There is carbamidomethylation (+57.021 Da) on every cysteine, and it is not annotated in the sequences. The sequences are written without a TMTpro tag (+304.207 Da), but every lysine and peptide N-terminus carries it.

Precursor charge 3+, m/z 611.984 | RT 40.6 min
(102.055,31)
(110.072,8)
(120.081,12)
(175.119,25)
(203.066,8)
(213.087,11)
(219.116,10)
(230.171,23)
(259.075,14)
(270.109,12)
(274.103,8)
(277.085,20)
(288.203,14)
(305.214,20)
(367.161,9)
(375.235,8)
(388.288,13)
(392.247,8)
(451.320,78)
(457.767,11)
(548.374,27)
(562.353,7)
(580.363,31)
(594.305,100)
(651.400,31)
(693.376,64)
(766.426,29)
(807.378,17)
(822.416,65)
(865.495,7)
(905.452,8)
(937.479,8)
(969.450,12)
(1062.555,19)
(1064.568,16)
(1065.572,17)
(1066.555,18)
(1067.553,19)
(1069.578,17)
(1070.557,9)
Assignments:
451.320	y1
580.363	y2
651.400	y3
766.426	y4
865.495	y5
392.247	b1
594.305	b3
693.376	b4
822.416	b5
969.450	b6
562.353	y2-18
905.452	b6-64
203.066	int SD
259.075	int EM[+15.9949]-18
277.085	int EM[+15.9949]
102.055	E immonium
305.214	cleaved tag
Suggested sequence: SSDVEM[+15.9949]VDAEK
Estimated confidence: 99%
Backbone bonds with an ion: 9 of 10
Order taken from the database: S2-D3

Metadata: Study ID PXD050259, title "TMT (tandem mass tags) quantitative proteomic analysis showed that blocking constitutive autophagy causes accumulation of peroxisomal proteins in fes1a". Material from Arabidopsis thaliana was analysed. Experimental condition: material: seedlings; medium: MS solid medium. The digesting enzyme was trypsin. Instrument and fragmentation method: Q Exactive HF, HCD.